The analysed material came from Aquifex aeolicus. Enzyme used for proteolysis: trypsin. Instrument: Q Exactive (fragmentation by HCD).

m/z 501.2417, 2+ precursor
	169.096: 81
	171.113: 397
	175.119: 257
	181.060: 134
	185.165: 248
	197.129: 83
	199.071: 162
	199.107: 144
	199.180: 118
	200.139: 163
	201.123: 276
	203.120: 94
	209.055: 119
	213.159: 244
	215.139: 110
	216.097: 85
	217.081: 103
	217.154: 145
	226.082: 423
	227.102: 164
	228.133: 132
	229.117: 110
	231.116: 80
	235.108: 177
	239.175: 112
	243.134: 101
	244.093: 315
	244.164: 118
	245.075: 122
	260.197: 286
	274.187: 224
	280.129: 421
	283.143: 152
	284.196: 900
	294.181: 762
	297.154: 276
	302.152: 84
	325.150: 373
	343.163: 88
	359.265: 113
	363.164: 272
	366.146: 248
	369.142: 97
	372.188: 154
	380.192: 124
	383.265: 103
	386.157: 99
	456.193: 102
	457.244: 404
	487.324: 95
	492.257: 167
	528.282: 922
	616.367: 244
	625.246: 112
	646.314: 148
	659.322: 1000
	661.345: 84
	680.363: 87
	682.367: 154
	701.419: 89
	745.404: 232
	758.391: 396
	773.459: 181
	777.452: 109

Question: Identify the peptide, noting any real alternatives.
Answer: ENVMAYFK
Match probability: 0.99

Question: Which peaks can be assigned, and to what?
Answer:
216.097,a2+
226.082,b2-H2O+
244.093,b2+
294.181,y2+
302.152,internal-VMA
325.150,b3-H2O+
343.163,b3+
366.146,internal-MAY
456.193,b4-H2O+
457.244,y3+
528.282,y4+
659.322,y5+
758.391,y6+

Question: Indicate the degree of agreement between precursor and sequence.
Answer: Calc. m/z 501.2417, error 0.0 ppm.

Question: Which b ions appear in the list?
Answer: b2 and b3.